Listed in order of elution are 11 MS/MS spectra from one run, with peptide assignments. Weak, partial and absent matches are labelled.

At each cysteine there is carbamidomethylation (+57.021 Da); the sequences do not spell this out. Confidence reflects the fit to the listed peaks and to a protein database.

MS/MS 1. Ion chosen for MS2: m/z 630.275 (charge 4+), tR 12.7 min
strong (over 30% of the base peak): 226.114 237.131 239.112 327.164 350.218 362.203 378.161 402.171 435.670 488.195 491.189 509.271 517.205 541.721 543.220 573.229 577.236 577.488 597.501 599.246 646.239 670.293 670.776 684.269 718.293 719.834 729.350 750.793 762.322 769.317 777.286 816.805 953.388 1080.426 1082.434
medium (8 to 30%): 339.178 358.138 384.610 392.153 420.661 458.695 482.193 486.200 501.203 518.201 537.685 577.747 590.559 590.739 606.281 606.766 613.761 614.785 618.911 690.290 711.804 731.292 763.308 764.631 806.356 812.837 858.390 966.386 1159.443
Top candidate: LVHTYDEHSEQVNCCHFTNK (99%)
Mods: only the fixed ones | Formula: C106H156N32O36S2
Interpreted peaks:
350.218: b3
362.203: y3
509.271: y4
517.205: internal HTYD
577.236: y18^4
577.488: y18^4 iso1
606.281: b10^2
670.293: b11^2
719.834: b12^2
729.350: b6
762.322: y12^2
769.317: y18^3
806.356: y6
858.390: b7
966.386: y7
1080.426: y8

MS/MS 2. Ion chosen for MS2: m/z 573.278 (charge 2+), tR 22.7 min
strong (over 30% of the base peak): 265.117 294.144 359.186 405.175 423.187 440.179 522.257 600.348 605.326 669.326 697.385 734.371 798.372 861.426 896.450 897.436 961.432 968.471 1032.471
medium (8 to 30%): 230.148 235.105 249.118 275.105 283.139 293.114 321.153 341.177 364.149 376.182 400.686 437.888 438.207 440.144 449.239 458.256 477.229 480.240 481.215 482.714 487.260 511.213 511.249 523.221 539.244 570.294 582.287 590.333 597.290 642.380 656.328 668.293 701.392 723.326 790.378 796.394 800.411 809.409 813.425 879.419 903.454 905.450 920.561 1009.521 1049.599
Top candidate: IAYEFVEM[Oxidation]K (99%)
Mods: oxidation on M8 | Formula: C53H80N10O16S
Interpreted peaks:
230.148: y2-CH4SO
294.144: y2
364.149: internal AYE
376.182: internal EFV
405.175: y3-H2O
423.187: y3
440.179: internal YEF
449.239: a4
458.256: y4-CH4SO
477.229: b4
481.215: y7^2
511.213: internal AYEF
522.257: y4
523.221: internal FVEM[Oxidation]
539.244: internal YEFV
605.326: y5-CH4SO
669.326: y5
734.371: y6-CH4SO
798.372: y6
897.436: y7-CH4SO
961.432: y7
968.471: y8-CH4SO
1032.471: y8

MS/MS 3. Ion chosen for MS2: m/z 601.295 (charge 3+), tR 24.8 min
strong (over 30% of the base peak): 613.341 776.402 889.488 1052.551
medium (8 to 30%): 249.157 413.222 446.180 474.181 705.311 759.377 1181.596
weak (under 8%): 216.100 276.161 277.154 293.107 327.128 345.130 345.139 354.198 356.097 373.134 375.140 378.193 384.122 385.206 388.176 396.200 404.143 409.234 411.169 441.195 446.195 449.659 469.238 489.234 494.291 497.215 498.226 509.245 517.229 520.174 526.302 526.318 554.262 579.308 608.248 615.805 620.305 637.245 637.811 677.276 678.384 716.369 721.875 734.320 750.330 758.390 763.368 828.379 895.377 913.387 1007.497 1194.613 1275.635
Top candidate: YITDQEYIYSIHTR (99%)
Mods: none | Formula: C82H120N20O26
Interpreted peaks:
249.157: a2
277.154: b2
327.128: internal TDQ-H2O
345.139: internal TDQ
373.134: internal DQE
396.200: y3-NH3
413.222: y3
474.181: internal TDQE
509.245: y12^3
613.341: y5
750.330: b6
758.390: y6-H2O
759.377: y6-NH3
763.368: y12^2
776.402: y6
889.488: y7
895.377: b7-H2O
913.387: b7
1052.551: y8
1181.596: y9

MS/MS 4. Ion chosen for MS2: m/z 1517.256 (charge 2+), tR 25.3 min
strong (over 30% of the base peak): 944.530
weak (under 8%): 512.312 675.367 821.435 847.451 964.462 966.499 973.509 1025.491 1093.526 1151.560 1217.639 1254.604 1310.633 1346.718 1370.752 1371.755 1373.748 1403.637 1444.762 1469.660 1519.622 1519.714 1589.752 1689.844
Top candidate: LSTPLQTNCTASESVVQSPSVATTASPATK (60%) / other (40%)
Interpreted peaks:
512.312: b5
675.367: y7
847.451: y9
1217.639: y13
1403.637: b13
1444.762: y15
1589.752: b15

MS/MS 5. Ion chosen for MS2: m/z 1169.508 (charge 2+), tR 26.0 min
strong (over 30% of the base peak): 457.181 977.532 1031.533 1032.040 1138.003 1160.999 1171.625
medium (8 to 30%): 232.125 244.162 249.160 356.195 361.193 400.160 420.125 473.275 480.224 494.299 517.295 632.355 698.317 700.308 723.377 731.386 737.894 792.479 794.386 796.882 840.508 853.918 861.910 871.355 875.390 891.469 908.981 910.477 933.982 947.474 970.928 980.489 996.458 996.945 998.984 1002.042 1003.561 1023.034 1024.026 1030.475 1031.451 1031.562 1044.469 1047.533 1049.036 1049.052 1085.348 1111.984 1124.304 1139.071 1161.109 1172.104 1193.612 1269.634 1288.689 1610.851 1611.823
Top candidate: DHFGLEGDEESTM[Oxidation]LEDSVSPK (90%)
Mods: oxidation on M13 | Formula: C97H148N24O41S
Interpreted peaks:
244.162: y2
400.160: b3
457.181: b4
517.295: y5
871.355: b8
1111.984: y20^2

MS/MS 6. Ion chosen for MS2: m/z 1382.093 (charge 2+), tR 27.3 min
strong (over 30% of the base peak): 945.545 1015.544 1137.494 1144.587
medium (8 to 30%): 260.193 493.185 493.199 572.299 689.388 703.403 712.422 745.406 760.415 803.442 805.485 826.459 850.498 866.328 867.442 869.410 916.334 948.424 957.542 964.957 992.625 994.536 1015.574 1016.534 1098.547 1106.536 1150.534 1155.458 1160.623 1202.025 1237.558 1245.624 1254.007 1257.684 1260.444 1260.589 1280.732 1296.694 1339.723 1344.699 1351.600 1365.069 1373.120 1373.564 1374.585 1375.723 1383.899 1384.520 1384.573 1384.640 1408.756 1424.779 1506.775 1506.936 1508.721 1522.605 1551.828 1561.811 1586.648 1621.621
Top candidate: MTEQPM[Oxidation]MCAYCVTEPSAGSDVAAIK (55%) / MTEQPMM[Oxidation]CAYCVTEPSAGSDVAAIK (35%)
Same sequence; the site is what is uncertain.
Interpreted peaks (top candidate):
260.193: y2
703.403: y7
760.415: y8
1015.544: y11
1137.494: y21^2
1144.587: y12
1245.624: y13
1344.699: y14
1373.564: precursor-NH3^2

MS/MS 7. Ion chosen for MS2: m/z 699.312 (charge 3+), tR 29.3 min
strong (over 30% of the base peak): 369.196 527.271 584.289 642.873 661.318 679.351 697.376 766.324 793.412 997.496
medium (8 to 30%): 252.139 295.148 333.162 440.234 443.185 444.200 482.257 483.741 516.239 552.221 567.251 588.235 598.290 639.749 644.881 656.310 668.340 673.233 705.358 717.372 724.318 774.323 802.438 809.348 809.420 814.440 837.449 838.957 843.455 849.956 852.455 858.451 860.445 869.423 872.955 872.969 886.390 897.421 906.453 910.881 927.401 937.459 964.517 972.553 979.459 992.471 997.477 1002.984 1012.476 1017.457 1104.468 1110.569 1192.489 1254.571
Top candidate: FPSLSEPFSSCCIGSAGHR (90%)
Mods: only the fixed ones | Formula: C89H134N26O29S2
Interpreted peaks:
295.148: y2-NH3
369.196: y3
440.234: y4
527.271: y5
584.289: y6
661.318: b6
679.351: y7-H2O
697.376: y7
774.323: y14-NH3^2
992.471: b9
1104.468: y10

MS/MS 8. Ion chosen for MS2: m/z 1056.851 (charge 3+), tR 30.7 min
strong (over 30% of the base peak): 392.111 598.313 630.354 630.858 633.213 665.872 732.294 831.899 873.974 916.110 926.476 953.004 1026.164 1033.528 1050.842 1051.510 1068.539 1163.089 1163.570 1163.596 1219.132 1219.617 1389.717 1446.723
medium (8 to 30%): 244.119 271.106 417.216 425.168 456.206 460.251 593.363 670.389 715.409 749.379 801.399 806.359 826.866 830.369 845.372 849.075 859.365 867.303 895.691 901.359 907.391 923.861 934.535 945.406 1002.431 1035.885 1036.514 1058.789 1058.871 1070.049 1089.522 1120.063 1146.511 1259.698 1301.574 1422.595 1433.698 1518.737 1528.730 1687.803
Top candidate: M[Oxidation]EDPGSVLSTACGTPGYVAPEVLAQKPYSK (90%)
Mods: oxidation on M1 | Formula: C138H218N34O47S2
Interpreted peaks:
392.111: b3
417.216: internal PGYV
425.168: b4-CH4SO
630.354: y11^2
633.213: b6
665.872: y12^2
715.409: y13^2
732.294: b7
845.372: b8
873.974: y16^2
926.476: y27^3
934.535: y8
953.004: y18^2
1050.842: precursor-H2O^3
1068.539: y20^2
1219.132: y23^2
1259.698: y11
1422.595: b14
1446.723: y28^2

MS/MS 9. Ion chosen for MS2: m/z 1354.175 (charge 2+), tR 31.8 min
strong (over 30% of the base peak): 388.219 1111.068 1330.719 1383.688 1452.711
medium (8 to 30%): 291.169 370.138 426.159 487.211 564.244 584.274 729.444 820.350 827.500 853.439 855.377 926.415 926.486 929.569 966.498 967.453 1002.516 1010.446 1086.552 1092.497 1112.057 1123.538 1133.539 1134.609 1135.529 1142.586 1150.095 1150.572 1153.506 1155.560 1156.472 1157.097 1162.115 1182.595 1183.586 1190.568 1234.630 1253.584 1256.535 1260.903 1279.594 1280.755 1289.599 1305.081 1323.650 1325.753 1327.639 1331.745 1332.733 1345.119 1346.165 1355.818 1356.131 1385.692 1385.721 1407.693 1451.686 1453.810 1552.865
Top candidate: ANSDVPGDVADDVPVAQETVQVIPGSK (90%)
Mods: none | Formula: C115H187N31O44
Interpreted peaks:
291.169: y3
370.138: b4-H2O
388.219: y4
487.211: b5
584.274: b6
827.500: y8
855.377: b9
926.415: b10
1111.068: y22^2
1156.472: b12
1451.686: b15

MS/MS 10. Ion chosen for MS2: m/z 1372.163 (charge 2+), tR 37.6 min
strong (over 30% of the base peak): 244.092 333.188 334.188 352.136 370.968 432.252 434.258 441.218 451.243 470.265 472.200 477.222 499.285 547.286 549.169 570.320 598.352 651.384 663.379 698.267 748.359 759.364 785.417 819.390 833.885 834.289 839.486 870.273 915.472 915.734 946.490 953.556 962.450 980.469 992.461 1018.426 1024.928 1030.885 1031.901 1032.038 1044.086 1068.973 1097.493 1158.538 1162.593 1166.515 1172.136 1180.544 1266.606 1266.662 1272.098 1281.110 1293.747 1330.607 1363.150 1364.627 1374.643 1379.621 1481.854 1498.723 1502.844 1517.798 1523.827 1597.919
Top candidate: ALSLNAVDFQDAGIYSCVASNDVGTR (90%)
Mods: only the fixed ones | Formula: C116H183N33O42S
Interpreted peaks:
333.188: y3
432.252: y4
499.285: b5
547.286: y5
570.320: b6
651.384: b7-H2O
748.359: y7
819.390: y8
833.885: y16-H2O^2
1363.150: precursor-H2O^2
1498.723: y14

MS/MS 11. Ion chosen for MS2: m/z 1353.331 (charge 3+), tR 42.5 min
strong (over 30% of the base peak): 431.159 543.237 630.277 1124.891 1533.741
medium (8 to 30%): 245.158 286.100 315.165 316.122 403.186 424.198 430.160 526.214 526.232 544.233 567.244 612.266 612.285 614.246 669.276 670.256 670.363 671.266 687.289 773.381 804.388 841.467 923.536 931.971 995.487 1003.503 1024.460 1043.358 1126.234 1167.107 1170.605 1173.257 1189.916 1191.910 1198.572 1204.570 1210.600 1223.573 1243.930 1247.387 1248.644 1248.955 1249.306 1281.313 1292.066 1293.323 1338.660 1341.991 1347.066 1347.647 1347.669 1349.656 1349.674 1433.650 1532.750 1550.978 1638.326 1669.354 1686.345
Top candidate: DAENLSGPPIGSFTLIDSEESQLLTCTDVQGLAVSHTR (60%) / other (40%)
Interpreted peaks:
315.165: internal NLS
430.160: b4
526.214: b5-NH3
543.237: b5
612.266: b6-H2O
630.277: b6
669.276: b7-H2O
670.256: b7-NH3
670.363: y6
687.289: b7
1223.573: y22^2
1347.647: precursor-NH3^3
1532.750: y28^2
1686.345: y31^2

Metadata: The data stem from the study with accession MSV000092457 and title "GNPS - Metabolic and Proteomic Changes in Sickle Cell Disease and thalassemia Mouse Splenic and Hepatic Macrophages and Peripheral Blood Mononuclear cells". The sample was taken from Mus musculus. Experimental condition: material: spleen macrophages; health: beta-thalassemia; genotype: Hbbth3/+ (heterozygous beta1/beta2 globin deletion). Digestion enzyme: trypsin. Data acquired on timsTOF Pro 2.